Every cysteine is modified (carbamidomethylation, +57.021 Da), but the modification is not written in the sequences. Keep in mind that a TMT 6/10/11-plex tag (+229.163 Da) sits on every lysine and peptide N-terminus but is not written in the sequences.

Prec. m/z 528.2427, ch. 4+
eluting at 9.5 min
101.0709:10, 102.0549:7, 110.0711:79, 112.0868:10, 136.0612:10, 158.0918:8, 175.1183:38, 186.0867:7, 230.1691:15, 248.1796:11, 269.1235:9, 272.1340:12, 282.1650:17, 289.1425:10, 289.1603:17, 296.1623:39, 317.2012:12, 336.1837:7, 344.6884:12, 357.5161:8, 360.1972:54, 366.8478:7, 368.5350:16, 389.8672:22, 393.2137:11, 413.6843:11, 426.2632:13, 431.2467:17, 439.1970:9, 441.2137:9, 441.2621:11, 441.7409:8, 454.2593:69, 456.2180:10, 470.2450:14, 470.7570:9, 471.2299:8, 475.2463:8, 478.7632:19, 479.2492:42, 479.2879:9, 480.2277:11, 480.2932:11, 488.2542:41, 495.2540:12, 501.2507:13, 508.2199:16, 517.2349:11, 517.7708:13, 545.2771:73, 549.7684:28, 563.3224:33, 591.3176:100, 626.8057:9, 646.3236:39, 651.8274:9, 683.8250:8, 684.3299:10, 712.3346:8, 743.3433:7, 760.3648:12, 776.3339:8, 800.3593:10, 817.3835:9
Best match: SHHPPPM(+15.99)S(+79.97)PGNTGQANR (99%)
PTMs: oxidation on M7 and phosphorylation on S8
Formula: C81[13C]4H134N28[15N]O30PS
Backbone bonds with an ion: 14 of 16
From protein: AT-rich interactive domain-containing protein 1A (arid1ab, A0A8M9PSC1)
Order taken from the database: M7-P9
Interpreted peaks:
immonium Q 101.0709
immonium H 110.0711
immonium R-NH3 112.0868
y1-NH3 158.0918
y1 175.1183
GQ internal 186.0867
intact tag 230.1691
PGN internal 269.1235
y2-NH3 272.1340
y2 289.1603
b3 2+ 296.1623
b1 317.2012
b4 2+ 344.6884
y3 360.1972
b5 2+ 393.2137
a2 426.2632
PPPM(+15.99) internal 439.1970
b6 2+ 441.7409
b2 454.2593
y4-H2O 470.2450
y4-NH3 471.2299
y4 488.2542
y5 545.2771
b8-H3PO4 2+ 549.7684
a3 563.3224
b3 591.3176
b10-H3PO4 2+ 626.8057
y6 646.3236
b11-H3PO4 2+ 683.8250
b11-H3PO4 2+ isotope 684.3299
y7-NH3 743.3433
y7 760.3648
y8-NH3 800.3593
y8 817.3835

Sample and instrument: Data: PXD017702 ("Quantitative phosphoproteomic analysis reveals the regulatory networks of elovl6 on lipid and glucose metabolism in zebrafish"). Material from Danio rerio was analysed. The sample: material: liver; extract: IMAC phosphopeptide enrichment; tmt mix: wild type and elovl6 knockout livers. Enzyme: trypsin. Instrument: Q Exactive Plus (fragmentation by HCD).